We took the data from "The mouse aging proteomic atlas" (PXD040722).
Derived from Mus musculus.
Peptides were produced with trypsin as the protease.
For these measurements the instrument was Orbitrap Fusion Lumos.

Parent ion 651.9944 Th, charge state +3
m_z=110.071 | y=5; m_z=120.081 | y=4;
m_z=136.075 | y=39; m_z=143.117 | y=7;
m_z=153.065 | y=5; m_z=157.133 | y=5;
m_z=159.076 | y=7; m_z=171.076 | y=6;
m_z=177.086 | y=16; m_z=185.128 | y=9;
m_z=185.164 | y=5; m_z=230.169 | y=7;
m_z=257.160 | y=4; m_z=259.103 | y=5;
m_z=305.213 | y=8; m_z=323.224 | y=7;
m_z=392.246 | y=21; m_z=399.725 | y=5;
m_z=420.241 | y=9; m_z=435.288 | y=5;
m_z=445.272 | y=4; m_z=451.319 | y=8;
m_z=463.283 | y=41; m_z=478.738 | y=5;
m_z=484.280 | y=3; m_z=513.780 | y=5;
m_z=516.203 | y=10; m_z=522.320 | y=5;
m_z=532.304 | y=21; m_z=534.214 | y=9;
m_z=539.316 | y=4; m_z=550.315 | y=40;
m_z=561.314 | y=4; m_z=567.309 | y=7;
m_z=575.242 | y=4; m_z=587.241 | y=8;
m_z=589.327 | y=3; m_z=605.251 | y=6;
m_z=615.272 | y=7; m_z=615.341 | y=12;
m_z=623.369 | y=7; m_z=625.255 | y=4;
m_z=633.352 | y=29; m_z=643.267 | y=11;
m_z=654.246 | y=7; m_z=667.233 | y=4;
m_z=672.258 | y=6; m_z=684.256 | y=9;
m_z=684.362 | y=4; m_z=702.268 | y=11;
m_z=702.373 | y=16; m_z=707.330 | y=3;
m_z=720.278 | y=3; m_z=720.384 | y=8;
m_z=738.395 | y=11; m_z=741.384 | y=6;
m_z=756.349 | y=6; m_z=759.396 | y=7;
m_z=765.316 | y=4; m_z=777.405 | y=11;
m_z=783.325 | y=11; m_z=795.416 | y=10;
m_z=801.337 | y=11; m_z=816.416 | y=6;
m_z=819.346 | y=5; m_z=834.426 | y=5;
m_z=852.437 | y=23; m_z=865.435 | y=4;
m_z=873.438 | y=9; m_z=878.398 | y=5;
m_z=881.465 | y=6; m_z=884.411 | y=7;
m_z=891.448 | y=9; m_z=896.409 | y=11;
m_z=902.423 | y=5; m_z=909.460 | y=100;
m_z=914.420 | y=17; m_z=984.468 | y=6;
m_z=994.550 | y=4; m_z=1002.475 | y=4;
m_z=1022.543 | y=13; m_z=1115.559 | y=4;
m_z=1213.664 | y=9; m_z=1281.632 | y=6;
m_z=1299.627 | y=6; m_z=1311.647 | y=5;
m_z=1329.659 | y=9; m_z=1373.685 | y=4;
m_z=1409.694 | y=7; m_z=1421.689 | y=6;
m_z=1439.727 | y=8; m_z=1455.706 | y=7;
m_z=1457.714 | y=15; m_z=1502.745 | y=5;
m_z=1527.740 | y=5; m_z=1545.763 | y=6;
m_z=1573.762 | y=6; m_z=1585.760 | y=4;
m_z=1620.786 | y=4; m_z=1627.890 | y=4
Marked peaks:
  177.086 y2 +AS
  720.278 y7
  819.346 y8 +V
  392.246 b1 +[TMTpro]-S
  463.283 b2 +A
  550.315 b3 +S
  738.395 b5 +TS
  795.416 b6 +G
  852.437 b7 +G
  909.460 b8 +G
  1022.543 b9 +I
  1373.685 b12 +LVD[Cation:Al]
  159.076 y2-H2O
  702.268 y7-H2O
  801.337 y8-H2O
  914.420 y9-H2O
  445.272 b2-H2O
  532.304 b3-H2O
  633.352 b4-H2O
  720.384 b5-H2O
  777.405 b6-H2O
  834.426 b7-H2O
  891.448 b8-H2O
  435.288 a2
  522.320 a3
  881.465 a8
  994.550 a9
  157.133 internal LA-CO
  185.128 internal LA
  259.103 internal SGGG
  136.075 imm Y
  305.213 intact tag
Top hit: [TMTpro]-SASTSGGGILVDAGYLAS with an aluminium ion in place of three protons (+23.958 Da) (unlocalised) (0.90)
Protein's organism: Mus musculus